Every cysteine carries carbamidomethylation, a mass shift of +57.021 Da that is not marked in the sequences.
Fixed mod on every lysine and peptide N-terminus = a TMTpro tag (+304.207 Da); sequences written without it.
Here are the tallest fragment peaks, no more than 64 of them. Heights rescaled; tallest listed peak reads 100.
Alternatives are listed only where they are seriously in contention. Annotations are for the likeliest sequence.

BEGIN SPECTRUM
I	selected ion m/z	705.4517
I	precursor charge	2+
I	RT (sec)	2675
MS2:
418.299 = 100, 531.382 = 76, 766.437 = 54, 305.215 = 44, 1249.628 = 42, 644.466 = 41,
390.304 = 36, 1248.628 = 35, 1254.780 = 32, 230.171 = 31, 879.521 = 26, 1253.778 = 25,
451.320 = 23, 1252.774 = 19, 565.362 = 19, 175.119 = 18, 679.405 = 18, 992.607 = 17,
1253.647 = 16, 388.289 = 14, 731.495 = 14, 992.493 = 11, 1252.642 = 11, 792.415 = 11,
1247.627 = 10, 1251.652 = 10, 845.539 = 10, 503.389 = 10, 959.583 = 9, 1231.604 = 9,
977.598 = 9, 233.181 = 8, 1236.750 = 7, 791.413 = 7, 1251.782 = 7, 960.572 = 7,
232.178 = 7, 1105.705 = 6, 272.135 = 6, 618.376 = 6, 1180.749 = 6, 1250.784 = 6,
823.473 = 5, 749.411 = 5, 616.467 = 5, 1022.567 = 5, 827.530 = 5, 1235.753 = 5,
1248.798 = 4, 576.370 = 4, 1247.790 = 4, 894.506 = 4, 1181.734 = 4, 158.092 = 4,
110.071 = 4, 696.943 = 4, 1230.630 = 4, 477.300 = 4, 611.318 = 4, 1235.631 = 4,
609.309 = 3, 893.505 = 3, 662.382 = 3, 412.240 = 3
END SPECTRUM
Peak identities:
b1: 418.299
b2: 531.382
y4: 766.437
tag ion: 305.215
b3: 644.466
a1: 390.304
y5: 879.521
y1: 451.320
y2: 565.362
y3: 679.405
y6: 992.607
b4: 731.495
b5: 845.539
a2: 503.389
b6: 959.583
y4-NH3: 749.411
a3: 616.467
b5-H2O: 827.530
precursor-NH3 2+: 696.943
y3-NH3: 662.382
Sequence: LIISNNK
Confidence: uncertain, 55%
Runners-up: LILSNNK (outside chance, 35%); LLLSNNK (outside chance, 5%)
The sequence fits with Ile and with Leu.
Measured neutral mass: 1408.889 Da

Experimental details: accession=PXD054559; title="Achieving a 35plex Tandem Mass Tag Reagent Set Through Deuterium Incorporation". The sample was obtained from Homo sapiens. Experimental condition: material: cells. Digestion: trypsin. The experiment used HCD for fragmentation.